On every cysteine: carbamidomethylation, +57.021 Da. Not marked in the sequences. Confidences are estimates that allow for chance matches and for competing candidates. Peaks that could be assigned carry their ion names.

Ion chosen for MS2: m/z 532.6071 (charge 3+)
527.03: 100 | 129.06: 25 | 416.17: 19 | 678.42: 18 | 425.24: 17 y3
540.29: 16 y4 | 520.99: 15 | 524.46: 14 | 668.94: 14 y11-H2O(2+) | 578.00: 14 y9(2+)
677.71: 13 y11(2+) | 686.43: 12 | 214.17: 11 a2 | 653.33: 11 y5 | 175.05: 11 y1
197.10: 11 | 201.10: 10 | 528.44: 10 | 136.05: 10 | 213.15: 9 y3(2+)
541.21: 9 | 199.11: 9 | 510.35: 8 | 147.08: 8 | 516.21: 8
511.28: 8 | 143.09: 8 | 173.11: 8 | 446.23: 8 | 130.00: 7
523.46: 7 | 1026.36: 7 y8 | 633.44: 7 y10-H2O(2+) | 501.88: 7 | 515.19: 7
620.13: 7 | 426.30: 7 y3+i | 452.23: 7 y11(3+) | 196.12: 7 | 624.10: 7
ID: QIAEKDEEIDHLR
Confidence: 99%
Not ruled out: none in contention
Modifications: none
Monoisotopic mass: 1594.7951 Da
Backbone bonds with an ion: 7 of 12
Precursor neutral mass: 1594.799 Da
Order not fixed by the main ion series: Q1-I2, A3-E4, D6-E8, H11-L12

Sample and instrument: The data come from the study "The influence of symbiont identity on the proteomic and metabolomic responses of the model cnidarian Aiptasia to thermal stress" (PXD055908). The sample originates from Exaiptasia diaphana. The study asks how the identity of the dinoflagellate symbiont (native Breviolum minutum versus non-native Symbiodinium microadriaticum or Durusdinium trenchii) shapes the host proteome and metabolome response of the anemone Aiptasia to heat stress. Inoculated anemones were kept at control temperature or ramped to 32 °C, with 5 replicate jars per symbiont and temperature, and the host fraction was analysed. The sample: material: host tissue fraction (symbionts removed). Protease used: trypsin. Run on Orbitrap Fusion Lumos, fragmented with HCD. Low-resolution MS/MS; allow 0.5 m/z on fragment masses.